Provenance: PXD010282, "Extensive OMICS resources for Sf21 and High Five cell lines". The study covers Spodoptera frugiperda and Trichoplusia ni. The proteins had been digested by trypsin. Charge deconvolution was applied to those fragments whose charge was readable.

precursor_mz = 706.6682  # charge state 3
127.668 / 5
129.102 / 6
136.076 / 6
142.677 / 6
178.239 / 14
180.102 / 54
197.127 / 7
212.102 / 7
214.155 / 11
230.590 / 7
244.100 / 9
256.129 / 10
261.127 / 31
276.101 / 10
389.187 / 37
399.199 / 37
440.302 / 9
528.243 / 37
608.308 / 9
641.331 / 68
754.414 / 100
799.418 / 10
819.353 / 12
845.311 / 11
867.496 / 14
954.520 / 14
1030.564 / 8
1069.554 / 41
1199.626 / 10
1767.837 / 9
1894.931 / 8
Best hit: IM[Oxidation]QIDSDTEDSIIIEHDK (confident, 99%)
Share of listed intensity explained: 66%
Bonds covered: 10 of 17
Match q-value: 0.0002
From protein: Transcription termination factor 2 (LOC113504924, A0A7E5WR48)
Residues: 149-166
Taxon: Trichoplusia ni
Matched peaks: y6 754.414, y5 641.331, y9 1069.554, y3 399.199, y4 528.243, b3 389.187, b2 261.127, y8 954.520, y7 867.496, b7 819.353, internal M[Oxidation]Q 276.101, y1-18 129.102